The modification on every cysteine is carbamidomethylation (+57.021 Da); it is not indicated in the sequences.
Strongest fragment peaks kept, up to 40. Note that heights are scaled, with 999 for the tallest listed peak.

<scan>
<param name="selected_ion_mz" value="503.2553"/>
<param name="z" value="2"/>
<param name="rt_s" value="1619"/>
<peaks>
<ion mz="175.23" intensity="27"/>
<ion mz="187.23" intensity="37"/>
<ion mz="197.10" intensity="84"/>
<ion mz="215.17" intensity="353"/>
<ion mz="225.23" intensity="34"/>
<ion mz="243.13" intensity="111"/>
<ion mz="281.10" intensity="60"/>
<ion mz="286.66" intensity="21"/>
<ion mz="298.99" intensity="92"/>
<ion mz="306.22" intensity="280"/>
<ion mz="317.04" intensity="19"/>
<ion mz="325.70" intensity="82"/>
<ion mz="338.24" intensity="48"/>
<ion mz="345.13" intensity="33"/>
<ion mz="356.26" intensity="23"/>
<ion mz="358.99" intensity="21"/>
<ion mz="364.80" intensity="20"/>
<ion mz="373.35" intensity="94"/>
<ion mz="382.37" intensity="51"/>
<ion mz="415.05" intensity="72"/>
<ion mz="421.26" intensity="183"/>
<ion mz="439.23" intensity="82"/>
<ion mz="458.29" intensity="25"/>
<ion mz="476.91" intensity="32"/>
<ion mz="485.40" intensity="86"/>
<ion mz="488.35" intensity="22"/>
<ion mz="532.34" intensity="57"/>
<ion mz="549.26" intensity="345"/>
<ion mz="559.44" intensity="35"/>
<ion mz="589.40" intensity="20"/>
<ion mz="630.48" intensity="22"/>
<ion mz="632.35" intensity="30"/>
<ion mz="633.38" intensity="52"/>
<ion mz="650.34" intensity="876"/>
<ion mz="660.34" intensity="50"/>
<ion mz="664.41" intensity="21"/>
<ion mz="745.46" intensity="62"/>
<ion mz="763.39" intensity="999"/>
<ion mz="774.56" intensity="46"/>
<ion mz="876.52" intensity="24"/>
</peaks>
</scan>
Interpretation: EILTQDMR, probability 99%
PTMs: none
Elemental formula: C41H72N12O15S
Calculated monoisotopic mass: 1004.4961 Da
Measured neutral mass: 1004.496 Da
Stretches of unproven order: none
Fragment assignments:
mz,ion
763.39,y6
650.34,y5
215.17,a2
549.26,y4
306.22,y2
421.26,y3
243.13,b2
373.35,y6-H2O++
325.70,y5++
439.23,b4-H2O or y7++
745.46,y6-H2O
532.34,y4-NH3
633.38,y5-NH3
382.37,y6++
338.24,b3-H2O
225.23,b2-H2O
632.35,y5-H2O
175.23,y1
876.52,y7
356.26,b3

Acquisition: Sample conditions: run type: fraction series; organism: Candidatus Nanohaloarchaeum antarcticus with Halorubrum lacusprofundi (enrichment co-culture); material: cells (whole cell protein extract); extract: SDS-PAGE gel slice, in-gel trypsin digest; fraction: gel slice 175-315 kDa. Digestion: trypsin. The instrument used was Orbitrap Fusion Lumos. Fragment tolerance: 0.5 m/z.